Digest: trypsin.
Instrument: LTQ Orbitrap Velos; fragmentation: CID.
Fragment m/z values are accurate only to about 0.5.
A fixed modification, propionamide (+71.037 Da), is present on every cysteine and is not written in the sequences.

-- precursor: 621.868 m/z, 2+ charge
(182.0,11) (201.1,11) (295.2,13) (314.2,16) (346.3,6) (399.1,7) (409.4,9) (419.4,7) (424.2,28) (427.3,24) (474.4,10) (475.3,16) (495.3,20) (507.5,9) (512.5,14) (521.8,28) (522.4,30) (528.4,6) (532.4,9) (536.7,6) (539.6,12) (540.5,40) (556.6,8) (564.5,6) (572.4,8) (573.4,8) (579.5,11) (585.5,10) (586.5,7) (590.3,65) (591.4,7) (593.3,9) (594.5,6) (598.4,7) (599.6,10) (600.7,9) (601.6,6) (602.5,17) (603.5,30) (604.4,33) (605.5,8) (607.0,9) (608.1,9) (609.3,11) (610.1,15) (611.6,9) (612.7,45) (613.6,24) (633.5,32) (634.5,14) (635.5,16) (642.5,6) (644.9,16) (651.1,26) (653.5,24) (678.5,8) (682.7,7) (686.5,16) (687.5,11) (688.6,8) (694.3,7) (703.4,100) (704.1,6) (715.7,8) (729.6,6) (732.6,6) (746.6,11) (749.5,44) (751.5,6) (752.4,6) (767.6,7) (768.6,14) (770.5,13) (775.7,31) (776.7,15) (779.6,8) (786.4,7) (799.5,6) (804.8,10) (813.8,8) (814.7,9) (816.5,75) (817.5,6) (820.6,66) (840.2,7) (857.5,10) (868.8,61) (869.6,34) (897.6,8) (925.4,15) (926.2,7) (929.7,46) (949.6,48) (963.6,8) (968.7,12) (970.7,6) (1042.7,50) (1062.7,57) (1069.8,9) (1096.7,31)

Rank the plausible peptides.
TVILLIDEAQK (very high, 99%)

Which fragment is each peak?
b2+ 201.1 | b3+ 314.2 | y3+ 346.3 | b4-H2O+ 409.4 | b4+ 427.3 | y4+ 475.3 | y9++ 521.8 | b5-H2O+ 522.4 | b5+ 540.5 | y5-H2O+ 572.4 | y5+ 590.3 | y5+ 13C 591.4 | precursor-H2O++ 612.7 | b6-H2O+ 635.5 | b6+ 653.5 | y6+ 703.4 | b7-NH3+ 751.5 | b7+ 768.6 | y7-NH3+ 799.5 | y7+ 816.5 | y7+ 13C 817.5 | b8+ 897.6 | y8+ 929.7 | b9+ 968.7 | y9+ 1042.7 | b10+ 1096.7

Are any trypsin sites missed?
There are none.

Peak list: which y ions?
y3, y4, y5, y6, y7, y8 and y9.

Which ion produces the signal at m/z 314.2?
For m/z 314.2, the assignment is b3+: the first 3 residues (TVI), charge 1+.

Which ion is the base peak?
m/z 703.4 is due to y6+, that is, the last 6 residues (IDEAQK), charge 1+.